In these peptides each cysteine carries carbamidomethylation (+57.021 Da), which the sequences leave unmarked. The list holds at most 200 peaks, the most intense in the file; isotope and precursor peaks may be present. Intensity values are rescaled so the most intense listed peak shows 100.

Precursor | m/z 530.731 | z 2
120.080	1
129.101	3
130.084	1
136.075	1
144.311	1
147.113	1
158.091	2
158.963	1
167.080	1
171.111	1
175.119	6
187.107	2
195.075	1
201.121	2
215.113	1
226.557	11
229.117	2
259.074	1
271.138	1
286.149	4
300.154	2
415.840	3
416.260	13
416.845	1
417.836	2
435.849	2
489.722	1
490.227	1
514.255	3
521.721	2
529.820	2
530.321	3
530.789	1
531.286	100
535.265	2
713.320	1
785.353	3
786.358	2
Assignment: QM(+15.99)SYSLCR (90%)
Modified residues: oxidation on M2 | Formula: C42H69N13O15S2 | Theoretical neutral mass: 1059.4478 Da | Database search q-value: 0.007 | Precursor neutral mass: 1059.447 Da
Fragment assignments: 136.075 -> immonium Y | 158.091 -> y1-NH3 | 175.119 -> y1 | 259.074 -> b2-NH3 | 521.721 -> prec-H2O++ | 535.265 -> y4 | 785.353 -> y6 | 786.358 -> y6 M+1

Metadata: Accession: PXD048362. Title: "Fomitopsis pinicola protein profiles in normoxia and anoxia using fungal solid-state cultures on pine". Sample: Fomitopsis pinicola. Enzyme used for proteolysis: trypsin. Mass spectrometer: Orbitrap Exploris 480.